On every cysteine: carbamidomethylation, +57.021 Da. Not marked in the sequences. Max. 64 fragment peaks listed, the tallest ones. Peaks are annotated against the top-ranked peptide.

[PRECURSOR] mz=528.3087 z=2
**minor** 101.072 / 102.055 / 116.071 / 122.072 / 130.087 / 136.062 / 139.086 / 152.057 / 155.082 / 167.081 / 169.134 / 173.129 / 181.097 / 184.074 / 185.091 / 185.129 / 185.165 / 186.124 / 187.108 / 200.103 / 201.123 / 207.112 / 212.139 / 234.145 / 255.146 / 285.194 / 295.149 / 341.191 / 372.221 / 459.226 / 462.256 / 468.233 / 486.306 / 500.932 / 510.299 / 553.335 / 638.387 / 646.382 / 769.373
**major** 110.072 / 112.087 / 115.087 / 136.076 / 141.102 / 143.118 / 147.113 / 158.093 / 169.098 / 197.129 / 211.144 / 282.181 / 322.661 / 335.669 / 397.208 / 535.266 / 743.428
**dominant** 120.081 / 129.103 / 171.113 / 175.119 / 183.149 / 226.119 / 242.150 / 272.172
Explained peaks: {"y1-H2O": 129.103, "y1-NH3": 130.087, "a2": 143.118, "y1": 147.113, "b2": 171.113, "y2": 234.145, "b3": 242.150, "y7²⁺": 372.221, "y4": 462.256, "y6": 646.382, "y7": 743.428}
Best hit: LGAAPALDLSK (confidence 0.99)
PTMs: none | Molecular formula: C47H82N12O15 | Calculated monoisotopic mass: 1054.6023 Da | Mass error: +0.6 ppm | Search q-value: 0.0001 | Order not fixed by the main ion series: L1-G2, A6-L7, D8-L9

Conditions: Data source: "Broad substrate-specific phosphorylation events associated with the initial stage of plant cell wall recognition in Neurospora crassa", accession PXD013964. Organism of origin: Neurospora crassa. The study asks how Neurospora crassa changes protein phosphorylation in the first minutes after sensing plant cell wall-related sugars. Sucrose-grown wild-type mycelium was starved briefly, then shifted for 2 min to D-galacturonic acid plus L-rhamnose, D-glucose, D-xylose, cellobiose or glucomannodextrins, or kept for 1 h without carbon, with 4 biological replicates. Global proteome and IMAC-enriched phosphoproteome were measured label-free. Recorded for this sample: strain: FGSC 2489; genotype: wild type; medium: Vogel's salts, pre-grown on 2% sucrose; treatment: cellobiose; dose: 0.5%; time: 2 minute; extract: IMAC phosphopeptide enrichment. The proteins had been digested by trypsin. Spectra from Q Exactive.